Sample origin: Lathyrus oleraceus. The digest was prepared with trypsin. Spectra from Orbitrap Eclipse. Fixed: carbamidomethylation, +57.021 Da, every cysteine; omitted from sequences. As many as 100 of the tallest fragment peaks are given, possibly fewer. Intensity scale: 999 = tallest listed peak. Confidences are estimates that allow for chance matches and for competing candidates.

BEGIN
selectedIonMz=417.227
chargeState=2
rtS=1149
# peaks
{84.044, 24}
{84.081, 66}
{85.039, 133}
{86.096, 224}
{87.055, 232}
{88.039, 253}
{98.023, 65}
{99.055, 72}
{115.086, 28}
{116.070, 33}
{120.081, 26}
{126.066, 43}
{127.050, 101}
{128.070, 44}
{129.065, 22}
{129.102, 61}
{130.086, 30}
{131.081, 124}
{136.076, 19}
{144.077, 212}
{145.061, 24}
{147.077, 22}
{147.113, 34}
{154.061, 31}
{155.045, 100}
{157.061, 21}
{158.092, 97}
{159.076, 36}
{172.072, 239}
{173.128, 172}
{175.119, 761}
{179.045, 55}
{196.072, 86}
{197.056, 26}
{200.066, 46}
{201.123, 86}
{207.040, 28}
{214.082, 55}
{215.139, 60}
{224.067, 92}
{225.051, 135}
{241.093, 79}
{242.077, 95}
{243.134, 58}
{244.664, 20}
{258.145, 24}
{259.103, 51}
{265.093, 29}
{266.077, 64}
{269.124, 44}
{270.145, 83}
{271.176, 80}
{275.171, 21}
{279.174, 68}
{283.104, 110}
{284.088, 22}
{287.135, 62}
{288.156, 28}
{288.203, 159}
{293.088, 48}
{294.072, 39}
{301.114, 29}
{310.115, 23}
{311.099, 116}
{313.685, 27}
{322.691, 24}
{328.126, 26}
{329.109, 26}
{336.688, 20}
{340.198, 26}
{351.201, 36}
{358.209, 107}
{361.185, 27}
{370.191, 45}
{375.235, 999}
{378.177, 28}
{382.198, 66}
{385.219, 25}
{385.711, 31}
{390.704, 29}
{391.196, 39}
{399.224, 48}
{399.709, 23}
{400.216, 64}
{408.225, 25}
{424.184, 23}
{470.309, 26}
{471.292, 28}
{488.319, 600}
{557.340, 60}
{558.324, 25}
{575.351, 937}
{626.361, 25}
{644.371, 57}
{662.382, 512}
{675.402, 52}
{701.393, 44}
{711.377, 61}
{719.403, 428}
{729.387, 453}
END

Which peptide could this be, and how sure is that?
1. NGSSLSLR [very high]

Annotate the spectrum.
imm(L/I) (86.096), a1 (87.055), internal GS-H2O (127.050), a2 (144.077), internal GS (145.061), b2-H2O (154.061), b2-NH3 (155.045), y1-NH3 (158.092), b2 (172.072), internal SL-CO (173.128), y1 (175.119), internal SL (201.123), b3-H2O (241.093), b3-NH3 (242.077), y4++ (244.664), b3 (259.103), internal SSL-H2O (270.145), y2-NH3 (271.176), y5-H2O++ (279.174), internal SSL (288.156), y2 (288.203), y6-H2O++ (322.691), b4-H2O (328.126), b4-NH3 (329.109), y7-H2O++ (351.201), y3-NH3 (358.209), y3 (375.235), parent-H2O++ (408.225), y4-H2O (470.309), y4-NH3 (471.292), y4 (488.319), y5-H2O (557.340), y5-NH3 (558.324), y5 (575.351), y6-H2O (644.371), y6 (662.382), y7-H2O (701.393), y7 (719.403)

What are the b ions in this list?
b2 and b3.

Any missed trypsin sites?
It has none.